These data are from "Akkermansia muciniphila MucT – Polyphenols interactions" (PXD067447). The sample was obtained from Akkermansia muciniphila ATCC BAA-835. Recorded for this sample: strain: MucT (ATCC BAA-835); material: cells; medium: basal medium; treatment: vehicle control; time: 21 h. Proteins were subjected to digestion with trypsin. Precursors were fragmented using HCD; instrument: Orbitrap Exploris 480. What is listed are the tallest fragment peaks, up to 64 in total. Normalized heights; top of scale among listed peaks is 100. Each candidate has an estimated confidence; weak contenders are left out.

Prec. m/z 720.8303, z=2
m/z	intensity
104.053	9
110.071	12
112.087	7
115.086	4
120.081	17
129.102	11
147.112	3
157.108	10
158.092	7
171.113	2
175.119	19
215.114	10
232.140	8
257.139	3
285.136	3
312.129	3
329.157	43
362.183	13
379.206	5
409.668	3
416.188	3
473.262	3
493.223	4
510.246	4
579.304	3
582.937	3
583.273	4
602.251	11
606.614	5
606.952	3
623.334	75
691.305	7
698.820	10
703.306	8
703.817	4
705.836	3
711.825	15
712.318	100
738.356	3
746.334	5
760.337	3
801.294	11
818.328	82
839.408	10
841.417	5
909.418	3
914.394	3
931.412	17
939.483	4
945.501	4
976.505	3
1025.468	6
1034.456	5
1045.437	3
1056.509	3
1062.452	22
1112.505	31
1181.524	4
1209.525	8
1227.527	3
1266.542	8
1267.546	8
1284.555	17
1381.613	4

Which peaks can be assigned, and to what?
175.119 → y(1)
232.140 → y(2)
379.206 → y(3)
510.246 → y(4)
623.334 → y(5)
738.356 → y(6)
839.408 → y(7)
1025.468 → y(9)
1112.505 → y(10)
1227.527 → y(11)
1284.555 → y(12)
329.157 → b(3)
416.188 → b(4)
602.251 → b(6)
703.306 → b(7)
818.328 → b(8)
409.668 → b(8)++
931.412 → b(9)
1062.452 → b(10)
1209.525 → b(11)
1266.542 → b(12)
157.108 → y(1)-H2O
158.092 → y(1)-NH3
215.114 → y(2)-NH3
362.183 → y(3)-NH3
493.223 → y(4)-NH3
312.129 → b(3)-NH3
801.294 → b(8)-NH3
1034.456 → a(10)
1181.524 → a(11)
711.825 → p-H2O++
712.318 → p-NH3++
104.053 → immonium M
112.087 → immonium R-NH3
120.081 → immonium F
1267.546 → b(12) 13C

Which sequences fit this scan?
RGDSGETDLMFGR
Chance of being right: 99%

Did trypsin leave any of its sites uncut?
Uncut after R1; total 1.

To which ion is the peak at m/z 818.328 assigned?
m/z 818.328: b(8), the first 8 residues (RGDSGETD), charge 1+.

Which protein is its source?
Corrinoid adenosyltransferase (Amuc_0913, B2UQL0), residues 7 to 19.